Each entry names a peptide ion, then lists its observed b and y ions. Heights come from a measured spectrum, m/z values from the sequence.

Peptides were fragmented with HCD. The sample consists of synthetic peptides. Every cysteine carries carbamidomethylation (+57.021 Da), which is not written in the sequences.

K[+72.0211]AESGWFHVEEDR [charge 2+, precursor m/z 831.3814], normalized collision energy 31
175.119 = 100 = y1
548.231 = 53 = y4
401.203 = 42 = b3
784.358 = 40 = y6
931.427 = 37 = y7
647.299 = 37 = y5
1261.560 = 33 = y10
1174.528 = 33 = y9
419.188 = 20 = y3
290.146 = 19 = y2
1117.506 = 16 = y8
631.283 = 15 = y10 2+
695.805 = 14 = y11 2+
1390.602 = 11 = y11
1114.532 = 10 = b9
731.323 = 9 = y12 2+
1015.463 = 7 = b8
1461.639 = 6 = y12
1487.644 = 4 = b12
1243.574 = 2 = b10
488.235 = 2 = b4
392.683 = 1 = y6 2+
366.172 = 1 = b6 2+

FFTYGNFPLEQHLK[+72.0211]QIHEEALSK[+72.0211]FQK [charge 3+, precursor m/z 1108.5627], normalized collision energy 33
1224.150 = 100 = y19 2+
295.144 = 88 = b2
1288.653 = 64 = y10
709.388 = 60 = y5
396.192 = 50 = b3
822.472 = 48 = y6
422.240 = 48 = y3
622.356 = 41 = y4
1401.737 = 37 = y11
990.531 = 33 = y15 2+
1022.552 = 30 = y8
275.171 = 27 = y2
147.113 = 14 = y1

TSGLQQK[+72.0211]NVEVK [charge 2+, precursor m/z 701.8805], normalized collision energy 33
916.510 = 100 = y7
246.108 = 98 = b3
788.451 = 87 = y6
1044.568 = 84 = y8
147.113 = 74 = y1
588.335 = 69 = y5
246.181 = 63 = y2
1028.537 = 45 = b9
375.224 = 40 = y3
1214.674 = 38 = y10
189.087 = 33 = b2
474.292 = 25 = y4
359.193 = 25 = b4
522.788 = 13 = y8 2+
514.772 = 10 = b9 2+
1157.652 = 10 = y9
487.251 = 8 = b5
929.469 = 5 = b8
615.310 = 5 = b6
458.759 = 4 = y7 2+

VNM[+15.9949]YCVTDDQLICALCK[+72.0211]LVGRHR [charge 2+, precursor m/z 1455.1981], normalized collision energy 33
361.154 = 100 = b3
175.119 = 50 = y1
214.119 = 32 = b2
524.217 = 22 = b4

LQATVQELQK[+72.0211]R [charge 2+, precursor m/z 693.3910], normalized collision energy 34
1144.632 = 100 = y9
873.479 = 62 = y6
242.150 = 51 = b2
1073.595 = 45 = y8
972.547 = 34 = y7
745.420 = 25 = y5
616.378 = 19 = y4
313.187 = 15 = b3
503.294 = 12 = y3
175.119 = 9 = y1
375.235 = 8 = y2
414.235 = 4 = b4
1272.691 = 2 = y10
513.303 = 1 = b5
770.404 = 1 = b7
437.243 = 1 = y6 2+
606.335 = 1 = b10 2+
486.777 = 1 = y7 2+
641.362 = 1 = b6
1211.663 = 1 = b10
572.820 = 1 = y9 2+

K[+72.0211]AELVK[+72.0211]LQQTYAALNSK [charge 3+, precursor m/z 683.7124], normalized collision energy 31
603.346 = 100 = y6
867.457 = 80 = y8
613.356 = 78 = b5
766.409 = 77 = y7
401.203 = 72 = b3
461.272 = 66 = y4
272.160 = 65 = b2
514.287 = 55 = b4
813.472 = 55 = b6
147.113 = 48 = y1
532.309 = 47 = y5
348.188 = 47 = y3
995.516 = 46 = y9
407.239 = 38 = b6 2+
926.556 = 30 = b7
1123.574 = 22 = y10
234.145 = 18 = y2
618.833 = 17 = y11 2+
463.781 = 11 = b7 2+
768.425 = 7 = y13 2+
1436.774 = 5 = y12
794.933 = 5 = b13 2+
527.811 = 4 = b8 2+
908.496 = 4 = b15 2+
434.232 = 4 = y8 2+
1446.784 = 3 = b11
591.840 = 2 = b9 2+
889.488 = 1 = y15 2+

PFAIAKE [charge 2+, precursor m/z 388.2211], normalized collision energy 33
316.166 = 100 = b3
276.155 = 84 = y2
347.193 = 67 = y3
245.128 = 66 = b2
148.060 = 33 = y1
531.314 = 26 = y5
678.382 = 18 = y6
460.277 = 13 = y4
429.250 = 12 = b4
500.287 = 2 = b5

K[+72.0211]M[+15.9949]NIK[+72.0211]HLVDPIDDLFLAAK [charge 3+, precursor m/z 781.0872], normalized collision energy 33
456.734 = 100 = b6 2+
1102.614 = 70 = y10
892.477 = 55 = y8
1217.641 = 39 = y11
147.113 = 35 = y1
620.324 = 33 = b9 2+
775.402 = 30 = b5
1239.640 = 28 = b9
513.276 = 27 = b7 2+
218.150 = 27 = y2
348.159 = 25 = b2
912.461 = 23 = b6
289.187 = 22 = y3
575.286 = 21 = b4
777.451 = 21 = y7
402.271 = 18 = y4
1316.710 = 18 = y12
462.202 = 18 = b3
840.419 = 17 = b13 2+
1005.562 = 17 = y9
551.811 = 16 = y10 2+
662.424 = 14 = y6
1025.545 = 13 = b7
549.340 = 13 = y5
1124.613 = 12 = b8
997.552 = 7 = y17 2+
1429.794 = 7 = y13
1071.069 = 6 = y18 2+
725.392 = 6 = b11 2+

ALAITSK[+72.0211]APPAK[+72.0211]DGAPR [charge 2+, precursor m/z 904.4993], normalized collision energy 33
980.516 = 100 = y9
1051.553 = 32 = y10
256.166 = 30 = b3
400.230 = 21 = y4
1439.749 = 17 = y13
1338.701 = 14 = y12
185.128 = 13 = b2
1251.669 = 9 = y11
490.762 = 9 = y9 2+
883.463 = 8 = y8
175.119 = 5 = y1
272.172 = 4 = y2
515.257 = 3 = y5
369.250 = 3 = b4
442.235 = 2 = y8 2+
470.297 = 2 = b5
786.410 = 2 = y7
757.445 = 2 = b7
1552.833 = 1 = y14
828.483 = 1 = b8
557.329 = 1 = b6
547.316 = 1 = b11 2+

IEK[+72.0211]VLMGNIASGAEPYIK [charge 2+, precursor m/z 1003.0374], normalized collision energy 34
443.250 = 100 = b3
520.313 = 97 = y4
260.197 = 27 = y2
864.446 = 22 = y8
542.318 = 21 = b4
147.113 = 17 = y1
1219.632 = 17 = y12
935.483 = 17 = y9
1463.756 = 17 = y14
243.134 = 15 = b2
1350.672 = 12 = y13
777.414 = 11 = y7
1048.567 = 7 = y10
743.385 = 5 = b14 2+

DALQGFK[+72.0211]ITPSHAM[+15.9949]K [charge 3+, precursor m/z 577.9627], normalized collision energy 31
187.071 = 100 = b2
147.113 = 95 = y1
686.329 = 81 = y6
787.377 = 68 = y7
300.155 = 49 = b3
900.461 = 45 = y8
652.837 = 23 = y11 2+
365.185 = 19 = y3
343.668 = 19 = y6 2+
632.304 = 17 = b6
550.792 = 16 = y9 2+
394.192 = 13 = y7 2+
428.214 = 10 = b4
589.276 = 8 = y5
295.142 = 8 = y5 2+
716.866 = 7 = y12 2+
832.420 = 7 = b7
294.148 = 6 = y2
416.714 = 6 = b7 2+
624.326 = 5 = y10 2+
473.256 = 3 = b8 2+
1100.577 = 3 = y9
1304.667 = 1 = y11
945.504 = 1 = b8